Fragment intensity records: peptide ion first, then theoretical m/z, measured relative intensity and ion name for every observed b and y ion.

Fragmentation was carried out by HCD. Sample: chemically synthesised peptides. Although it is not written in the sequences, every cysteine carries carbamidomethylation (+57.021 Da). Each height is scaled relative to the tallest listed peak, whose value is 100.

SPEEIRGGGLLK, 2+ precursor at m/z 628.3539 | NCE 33
147.113   100.0 y1
185.092   21.0 b2
260.197   42.0 y2
314.135   13.0 b3
373.281   2.0 y3
407.269   4.0 y8(2+)
430.302   2.0 y4
442.217   9.0 b9(2+)
443.177   13.0 b4
471.790   7.0 y9(2+)
487.324   2.0 y5
498.759   15.0 b10(2+)
536.311   10.0 y10(2+)
544.345   9.0 y6
555.301   5.0 b11(2+)
556.261   2.0 b5
584.838   50.0 y11(2+)
700.446   8.0 y7
712.362   9.0 b6
813.531   12.0 y8
826.405   3.0 b8
883.427   22.0 b9
942.573   14.0 y9
996.511   81.0 b10
1071.616   18.0 y10
1109.595   50.0 b11

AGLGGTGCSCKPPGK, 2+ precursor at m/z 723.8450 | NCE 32
147.113   5.0 y1
204.134   4.0 y2
242.150   3.0 b3
299.171   3.0 b4
301.187   27.0 y3
356.193   2.0 b5
398.240   100.0 y4
457.241   3.0 b6
467.218   2.0 y8(2+)
495.728   4.0 y9(2+)
526.335   8.0 y5
546.252   8.0 y10(2+)
574.763   13.0 y11(2+)
603.274   35.0 y12(2+)
659.816   17.0 y13(2+)
674.293   1.0 b8
686.365   5.0 y6
688.326   9.0 y14(2+)
773.397   11.0 y7
921.355   4.0 b10
933.428   7.0 y8
990.450   25.0 y9
1049.450   12.0 b11
1091.497   8.0 y10
1146.503   5.0 b12
1148.519   10.0 y11
1205.540   18.0 y12
1300.577   2.0 b14

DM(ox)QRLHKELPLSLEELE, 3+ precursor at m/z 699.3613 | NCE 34
148.060   100.0 y1
261.145   70.0 y2
263.070   2.0 b2
390.187   3.0 y3
399.190   1.0 b6(2+)
463.237   5.0 b7(2+)
527.759   10.0 b8(2+)
547.229   7.0 b4
584.301   31.0 b9(2+)
632.314   6.0 y5
632.827   11.0 b10(2+)
660.313   11.0 b5
689.369   23.0 b11(2+)
718.885   11.0 y12(2+)
732.885   65.0 b12(2+)
775.427   18.0 y13(2+)
789.427   47.0 b13(2+)
797.372   43.0 b6
853.948   51.0 b14(2+)
918.470   52.0 b15(2+)
925.467   5.0 b7
975.012   3.0 b16(2+)
1054.510   10.0 b8
1167.594   14.0 b9

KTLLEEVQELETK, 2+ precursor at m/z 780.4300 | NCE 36
147.113   39.6 y1
230.150   43.7 b2
248.160   100.0 y2
343.234   18.8 b3
377.203   27.1 y3
407.239   2.1 b7(2+)
456.318   16.7 b4
490.287   50.0 y4
535.790   2.1 b9(2+)
585.361   14.6 b5
619.330   39.6 y5
714.403   22.9 b6
747.388   41.7 y6
813.472   27.1 b7
846.457   41.7 y7
941.530   14.6 b8
975.499   41.7 y8
1070.573   31.3 b9
1104.542   64.6 y9
1183.657   10.4 b10
1217.626   45.8 y10
1312.699   10.4 b11
1330.710   29.2 y11
1413.747   6.2 b12
1431.758   18.8 y12

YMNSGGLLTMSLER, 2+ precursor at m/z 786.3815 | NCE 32
175.119   37.0 y1
295.111   41.0 b2
304.162   10.0 y2
409.154   17.0 b3
417.246   9.0 y3
496.186   5.0 b4
504.278   31.0 y4
553.208   2.0 b5
635.318   36.0 y5
723.313   2.0 b7
736.366   98.0 y6
849.450   100.0 y7
962.534   23.0 y8
1019.555   47.0 y9
1076.577   82.0 y10
1163.609   67.0 y11
1277.652   92.0 y12
1408.692   7.0 y13

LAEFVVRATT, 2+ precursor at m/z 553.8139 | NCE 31
120.066   57.0 y1
185.128   98.0 b2
221.113   15.0 y2
314.171   46.0 b3
448.251   36.0 y4
461.239   16.0 b4
547.320   76.0 y5
560.308   17.0 b5
646.388   88.0 y6
793.457   92.0 y7
815.477   13.0 b7
886.515   13.0 b8
922.499   100.0 y8
993.536   49.0 y9

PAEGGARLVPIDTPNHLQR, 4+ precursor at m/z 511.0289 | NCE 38
169.097   42.0 b2
175.119   31.0 y1
277.164   27.0 y4(2+)
298.140   11.0 b3
303.178   30.0 y2
320.164   15.0 b7(2+)
334.185   11.0 y5(2+)
365.196   6.0 y9(3+)
376.706   18.0 b8(2+)
382.712   50.0 y6(2+)
412.183   1.0 b5
416.262   54.0 y3
426.240   44.0 b9(2+)
433.236   28.0 y7(2+)
474.767   13.0 b10(2+)
553.320   61.0 y4
588.822   7.0 b12(2+)
595.817   2.0 y10(2+)
639.321   7.0 b7
667.363   49.0 y5
752.405   9.0 b8
764.416   100.0 y6
851.473   30.0 b9
865.464   25.0 y7
872.484   12.0 y16(2+)
937.006   2.0 y17(2+)
980.491   35.0 y8
1061.610   2.0 b11
1093.575   6.0 y9
1176.637   8.0 b12
1190.628   8.0 y10

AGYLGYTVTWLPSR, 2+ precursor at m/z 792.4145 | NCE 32
129.066   1.0 b2
175.119   10.0 y1
262.151   3.0 y2
292.129   86.0 b3
359.204   84.0 y3
405.213   7.0 b4
462.235   10.0 b5
472.288   36.0 y4
625.298   5.0 b6
658.367   28.0 y5
726.346   3.0 b7
759.415   58.0 y6
858.483   35.0 y7
959.531   65.0 y8
1122.594   31.0 y9
1179.616   100.0 y10
1292.700   15.0 y11

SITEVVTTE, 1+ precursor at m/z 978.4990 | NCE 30
201.123   30.1 b2
249.108   19.3 y2
302.171   36.1 b3
431.214   100.0 b4
530.282   94.0 b5
629.350   16.9 b6

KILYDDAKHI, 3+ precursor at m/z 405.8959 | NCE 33
132.102   27.3 y1
234.650   64.9 y4(2+)
242.186   6.5 b2
269.161   100.0 y2
292.164   13.0 y5(2+)
349.677   6.5 y6(2+)
355.270   15.6 b3
397.256   23.4 y3
431.209   22.1 y7(2+)
468.293   18.2 y4
487.751   14.3 y8(2+)
518.334   6.5 b4
544.293   2.6 y9(2+)
583.320   20.8 y5
633.361   7.8 b5
698.347   36.4 y6
861.410   42.9 y7
974.494   9.1 y8

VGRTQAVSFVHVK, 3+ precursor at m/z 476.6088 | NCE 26
147.113   5.0 y1
246.181   4.0 y2
271.656   5.0 b5(2+)
307.174   21.0 b6(2+)
315.192   3.0 y5(2+)
356.709   7.0 b7(2+)
358.708   16.0 y6(2+)
383.240   11.0 y3
400.225   6.0 b8(2+)
408.242   5.0 y7(2+)
482.309   16.0 y4
542.305   13.0 b5
591.823   7.0 b11(2+)
613.342   79.0 b6
629.377   20.0 y5
641.357   1.0 b12(2+)
664.875   25.0 y12(2+)
712.410   14.0 b7
716.409   100.0 y6
799.442   4.0 b8
815.477   12.0 y7
886.515   3.0 y8
1045.579   1.0 b10

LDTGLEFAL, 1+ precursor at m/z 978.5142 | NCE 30
203.139   23.0 y2
387.187   100.0 b4
500.271   64.0 b5
629.314   75.0 b6
776.383   39.0 b7
847.420   20.0 b8

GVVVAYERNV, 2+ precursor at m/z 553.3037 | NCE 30
118.086   3.0 y1
157.097   18.0 b2
232.129   2.0 y2
256.166   55.0 b3
340.672   2.0 y5(2+)
355.234   9.0 b4
388.230   6.0 y3
425.725   2.0 y7(2+)
426.271   5.0 b5
475.259   1.0 y8(2+)
517.273   12.0 y4
680.336   50.0 y5
751.373   100.0 y6
850.442   61.0 y7
874.478   2.0 b8
949.510   14.0 y8
988.521   2.0 b9